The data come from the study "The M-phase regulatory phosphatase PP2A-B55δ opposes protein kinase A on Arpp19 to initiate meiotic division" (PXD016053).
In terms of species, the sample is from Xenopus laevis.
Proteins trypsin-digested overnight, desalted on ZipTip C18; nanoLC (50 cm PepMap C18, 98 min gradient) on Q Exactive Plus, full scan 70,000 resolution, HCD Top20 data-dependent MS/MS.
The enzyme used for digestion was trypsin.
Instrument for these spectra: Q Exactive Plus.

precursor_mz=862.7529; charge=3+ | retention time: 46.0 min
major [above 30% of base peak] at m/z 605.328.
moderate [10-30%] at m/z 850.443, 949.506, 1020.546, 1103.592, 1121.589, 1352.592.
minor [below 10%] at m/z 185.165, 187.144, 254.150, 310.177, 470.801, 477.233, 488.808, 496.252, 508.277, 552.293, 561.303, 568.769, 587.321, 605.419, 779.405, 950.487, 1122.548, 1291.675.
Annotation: 310.177 y(2), 496.252 b(5), 508.277 y(4), 552.293 b(12)-H2O^2, 561.303 b(12)^2, 587.321 y(5)-H2O, 605.328 y(5), 779.405 b(8), 850.443 b(9), 949.506 b(10), 1020.546 b(11), 1103.592 b(12)-H2O, 1121.589 b(12), 1352.592 y(12)
Possible identities:
1. SGLTHPSVAVATIGSEEETDPPTYK (prob. 0.90)
Formula: C112H176N28O42
Calculated mass: 2585.2497 Da
Error: -5.0 ppm
Share of listed intensity explained: 83%
Backbone bonds with an ion: 10 of 24
Order not shown by the fragments: S1-H5, P6-V8, G14-D20, P22-T23, Y24-K25